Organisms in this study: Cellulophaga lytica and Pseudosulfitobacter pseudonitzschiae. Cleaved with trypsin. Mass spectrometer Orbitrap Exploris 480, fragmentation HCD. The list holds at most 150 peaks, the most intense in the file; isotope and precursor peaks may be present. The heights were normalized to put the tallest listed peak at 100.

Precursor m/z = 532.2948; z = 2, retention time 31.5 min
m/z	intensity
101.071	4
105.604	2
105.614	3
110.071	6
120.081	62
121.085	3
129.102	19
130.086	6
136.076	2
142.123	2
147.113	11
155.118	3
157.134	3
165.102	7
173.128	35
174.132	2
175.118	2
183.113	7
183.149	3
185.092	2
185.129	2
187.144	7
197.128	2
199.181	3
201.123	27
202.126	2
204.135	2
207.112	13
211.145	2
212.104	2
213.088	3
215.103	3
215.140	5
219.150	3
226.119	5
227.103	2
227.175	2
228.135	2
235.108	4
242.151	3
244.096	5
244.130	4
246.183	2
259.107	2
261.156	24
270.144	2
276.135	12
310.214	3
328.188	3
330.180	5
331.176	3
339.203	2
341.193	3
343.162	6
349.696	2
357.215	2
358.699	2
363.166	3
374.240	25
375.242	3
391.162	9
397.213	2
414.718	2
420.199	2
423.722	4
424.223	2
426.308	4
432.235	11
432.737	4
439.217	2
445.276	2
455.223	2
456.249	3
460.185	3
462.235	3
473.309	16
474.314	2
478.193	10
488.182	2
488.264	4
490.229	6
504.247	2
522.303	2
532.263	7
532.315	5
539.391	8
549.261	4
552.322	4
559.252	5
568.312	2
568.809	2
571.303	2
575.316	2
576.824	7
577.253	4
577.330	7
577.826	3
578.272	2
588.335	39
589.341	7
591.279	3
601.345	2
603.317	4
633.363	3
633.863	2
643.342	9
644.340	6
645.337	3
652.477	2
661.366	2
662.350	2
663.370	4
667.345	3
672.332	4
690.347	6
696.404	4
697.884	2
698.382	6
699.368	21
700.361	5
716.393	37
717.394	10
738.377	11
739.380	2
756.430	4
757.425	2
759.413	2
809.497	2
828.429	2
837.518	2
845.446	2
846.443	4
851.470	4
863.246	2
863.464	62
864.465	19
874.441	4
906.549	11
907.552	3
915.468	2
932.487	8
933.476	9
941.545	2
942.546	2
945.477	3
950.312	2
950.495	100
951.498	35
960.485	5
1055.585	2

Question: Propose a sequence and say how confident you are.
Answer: ISFQDVLNK
Estimated probability: 99%

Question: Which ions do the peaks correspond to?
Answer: 147.113 (y1), 261.156 (y2), 374.240 (y3), 473.309 (y4), 588.335 (y5), 716.393 (y6), 358.699 (y6²⁺), 863.464 (y7), 432.235 (y7²⁺), 950.495 (y8), 201.123 (b2), 591.279 (b5), 690.347 (b6), 129.102 (y1-H2O), 130.086 (y1-NH3), 244.130 (y2-NH3), 357.215 (y3-NH3), 571.303 (y5-NH3), 698.382 (y6-H2O), 699.368 (y6-NH3), 349.696 (y6-H2O²⁺), 845.446 (y7-H2O), 846.443 (y7-NH3), 423.722 (y7-NH3²⁺), 932.487 (y8-H2O), 933.476 (y8-NH3), 183.113 (b2-H2O), 330.180 (b3-H2O), 672.332 (b6-H2O), 173.128 (a2), 662.350 (a6), 207.112 (internal SF-CO), 215.103 (internal DV), 228.135 (internal LN), 235.108 (internal SF), 276.135 (internal FQ), 328.188 (internal DVL), 343.162 (internal QDV), 363.166 (internal SFQ), 391.162 (internal FQD), 456.249 (internal QDVL), 478.193 (internal SFQD), 490.229 (internal FQDV), 101.071 (imm. Q), 120.081 (imm. F), 121.085 (imm. F M+1), 174.132 (a2 M+1), 202.126 (b2 M+1), 375.242 (y3 M+1), 424.223 (y7-NH3²⁺ M+1), 432.737 (y7²⁺ M+1), 474.314 (y4 M+1), 589.341 (y5 M+1), 717.394 (y6 M+1), 864.465 (y7 M+1), 951.498 (y8 M+1)
Likely co-fragmented peptide: KALILLADGTIFHGK, charge 3, m/z 532.99; its peaks: 204.135 (y2), 341.193 (y3), 426.308 (b4), 488.264 (y4), 539.391 (b5), 601.345 (y5), 652.477 (b6), 759.413 (y7), 874.441 (y8), 945.477 (y9)